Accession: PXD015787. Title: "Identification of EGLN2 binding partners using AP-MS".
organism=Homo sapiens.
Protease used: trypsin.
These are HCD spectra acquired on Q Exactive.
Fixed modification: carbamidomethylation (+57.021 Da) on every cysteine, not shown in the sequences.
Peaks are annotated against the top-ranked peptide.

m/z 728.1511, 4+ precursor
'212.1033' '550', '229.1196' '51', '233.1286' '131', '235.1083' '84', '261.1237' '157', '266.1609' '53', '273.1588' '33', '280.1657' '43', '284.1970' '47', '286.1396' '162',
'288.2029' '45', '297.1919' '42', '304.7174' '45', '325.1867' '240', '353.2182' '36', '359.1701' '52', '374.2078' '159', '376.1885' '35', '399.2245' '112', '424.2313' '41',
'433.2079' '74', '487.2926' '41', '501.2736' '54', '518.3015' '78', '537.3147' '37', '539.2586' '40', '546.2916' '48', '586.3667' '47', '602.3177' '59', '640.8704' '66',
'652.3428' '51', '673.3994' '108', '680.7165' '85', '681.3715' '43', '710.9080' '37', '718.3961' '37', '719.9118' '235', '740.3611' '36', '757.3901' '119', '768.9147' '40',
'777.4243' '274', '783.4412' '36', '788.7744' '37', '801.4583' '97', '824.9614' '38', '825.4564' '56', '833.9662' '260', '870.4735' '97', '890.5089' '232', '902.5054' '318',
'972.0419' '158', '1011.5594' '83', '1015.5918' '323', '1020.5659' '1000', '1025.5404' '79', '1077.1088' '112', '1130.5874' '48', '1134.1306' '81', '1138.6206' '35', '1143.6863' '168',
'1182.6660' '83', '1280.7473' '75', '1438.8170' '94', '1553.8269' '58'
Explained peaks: 288.20 (y2) | 586.37 (y5) | 673.40 (y6) | 801.46 (y7) | 902.51 (y8) | 1015.59 (y9) | 1143.69 (y10) | 1280.75 (y11) | 640.87 (y11++) | 1438.82 (y13) | 719.91 (y13++) | 777.42 (y14++) | 833.97 (y15++) | 890.51 (y16++) | 972.04 (y17++) | 1020.57 (y18++) | 680.72 (y18+++) | 1077.11 (y19++) | 1134.13 (y20++) | 1182.67 (y21++) | 788.77 (y21+++) | 284.20 (b3) | 399.22 (b4) | 546.29 (b5) | 757.39 (b7) | 870.47 (b8) | 1130.59 (b10) | 783.44 (y7-H2O) | 710.91 (y13-H2O++) | 768.91 (y14-NH3++) | 824.96 (y15-H2O++) | 825.46 (y15-NH3++) | 1011.56 (y18-H2O++) | 740.36 (b7-NH3) | 518.30 (a5) | 212.10 (int. PN) | 229.12 (int. LD) | 233.13 (int. PY-CO) | 261.12 (int. PY) | 266.16 (int. HK) | 286.14 (int. GLD) | 325.19 (int. PNL) | 359.17 (int. FPN) | 374.21 (int. LPY) | 376.19 (int. LDF) | 424.23 (int. GTHK) | 433.21 (int. GLDF) | 487.29 (int. LPYL) | 602.32 (int. PYLID)
Candidate sequences:
  LGLDFPNLPYLIDGTHKITQSNAILR	very strong, 99%
Chemical formula: C133H213N35O38 | Precursor mass error: -2.0 ppm | Matched intensity: 90% | Source protein: Glutathione S-transferase Mu 2 (GSTM2, P28161) | Protein's organism: Homo sapiens